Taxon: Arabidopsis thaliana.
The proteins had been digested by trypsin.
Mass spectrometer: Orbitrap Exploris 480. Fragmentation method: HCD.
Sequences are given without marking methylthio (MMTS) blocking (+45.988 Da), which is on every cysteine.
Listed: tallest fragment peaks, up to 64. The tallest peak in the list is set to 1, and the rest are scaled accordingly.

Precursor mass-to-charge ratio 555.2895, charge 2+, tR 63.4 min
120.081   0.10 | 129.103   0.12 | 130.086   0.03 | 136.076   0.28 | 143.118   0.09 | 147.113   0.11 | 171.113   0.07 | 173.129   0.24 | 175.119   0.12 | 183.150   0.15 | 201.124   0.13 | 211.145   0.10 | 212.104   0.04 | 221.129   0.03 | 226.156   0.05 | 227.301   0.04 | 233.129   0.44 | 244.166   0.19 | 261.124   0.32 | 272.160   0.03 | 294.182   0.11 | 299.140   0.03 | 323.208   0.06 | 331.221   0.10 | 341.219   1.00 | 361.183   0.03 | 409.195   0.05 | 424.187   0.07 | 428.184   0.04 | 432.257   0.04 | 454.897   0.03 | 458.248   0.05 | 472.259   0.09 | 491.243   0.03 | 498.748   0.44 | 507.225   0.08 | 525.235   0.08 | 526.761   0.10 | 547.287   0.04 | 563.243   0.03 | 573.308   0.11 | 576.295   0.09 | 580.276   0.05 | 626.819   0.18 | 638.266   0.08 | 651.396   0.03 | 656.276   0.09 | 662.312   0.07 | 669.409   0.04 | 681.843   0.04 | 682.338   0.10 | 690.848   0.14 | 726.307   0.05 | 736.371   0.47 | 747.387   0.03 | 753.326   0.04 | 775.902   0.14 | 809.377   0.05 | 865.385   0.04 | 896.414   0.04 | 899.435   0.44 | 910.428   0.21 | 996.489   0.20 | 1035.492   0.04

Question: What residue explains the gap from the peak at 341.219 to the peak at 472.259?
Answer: The residue mass of methionine (M) is 131.040, which matches the gap of 131.040.

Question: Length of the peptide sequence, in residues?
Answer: Residue count: 9.

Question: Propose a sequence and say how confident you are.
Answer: IPYYTMPPK
Match probability: 99%

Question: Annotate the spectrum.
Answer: 147.113 y1, 244.166 y2, 341.219 y3, 472.259 y4, 573.308 y5, 736.371 y6, 899.435 y7, 996.489 y8, 498.748 y8²⁺, 211.145 b2, 129.103 y1-H2O, 130.086 y1-NH3, 226.156 y2-H2O, 323.208 y3-H2O, 183.150 a2, 233.129 internal PY-CO, 261.124 internal PY, 424.187 internal PYY, 428.184 internal YYT, 525.235 internal PYYT, 656.276 internal PYYTM, 753.326 internal PYYTMP, 136.076 imm. Y

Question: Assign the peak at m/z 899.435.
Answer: m/z 899.435 corresponds to y7, i.e. the last 7 residues (YYTMPPK), charge 1+.

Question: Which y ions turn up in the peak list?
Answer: y1, y2, y3, y4, y5, y6, y7 and y8.